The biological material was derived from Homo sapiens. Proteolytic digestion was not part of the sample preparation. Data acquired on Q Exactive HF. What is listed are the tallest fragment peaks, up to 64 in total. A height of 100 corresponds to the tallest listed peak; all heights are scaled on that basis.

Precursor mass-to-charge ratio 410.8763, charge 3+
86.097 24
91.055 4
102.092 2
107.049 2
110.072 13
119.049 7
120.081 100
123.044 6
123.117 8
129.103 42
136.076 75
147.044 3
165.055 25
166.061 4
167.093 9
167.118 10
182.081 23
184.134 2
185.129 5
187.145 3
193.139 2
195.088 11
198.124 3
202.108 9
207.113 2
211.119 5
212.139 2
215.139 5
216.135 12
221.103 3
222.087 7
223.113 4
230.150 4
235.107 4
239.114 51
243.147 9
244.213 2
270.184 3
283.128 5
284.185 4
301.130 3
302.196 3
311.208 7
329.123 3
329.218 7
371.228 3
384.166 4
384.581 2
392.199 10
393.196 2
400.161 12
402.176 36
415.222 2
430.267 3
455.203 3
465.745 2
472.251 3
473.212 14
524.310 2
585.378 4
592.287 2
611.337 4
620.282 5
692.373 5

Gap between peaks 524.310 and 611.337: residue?
A residue mass of 87.032, that of serine (S), matches the observed gap of 87.027.

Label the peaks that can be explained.
182.081 y(1); 283.128 y(2); 524.310 y(4); 611.337 y(5); 415.222 y(7) 2+; 239.114 b(2); 402.176 b(3); 473.212 b(4); 620.282 b(5); 221.103 b(2)-H2O; 384.166 b(3)-H2O; 455.203 b(4)-H2O; 465.745 b(8)-H2O 2+; 211.119 a(2); 592.287 a(5); 187.145 int. LT-CO; 198.124 int. SK-H2O; 207.113 int. YA-CO; 215.139 int. LT; 216.135 int. SK; 235.107 int. YA; 301.130 int. HY; 311.208 int. SKL-H2O; 329.218 int. SKL; 430.267 int. SKLT; 86.097 Imm-L/I; 110.072 Imm-H; 120.081 Imm-F; 136.076 Imm-Y

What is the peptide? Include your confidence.
THYAFSKLTY
Confidence: confident, 99%
Other candidates: none

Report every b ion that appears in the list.
b2, b3, b4 and b5.

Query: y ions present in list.
y1, y2, y4, y5 and y7.

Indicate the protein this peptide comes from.
Ankyrin repeat domain-containing protein 12 (ANKRD12, Q6UB98), residues 1602 to 1611.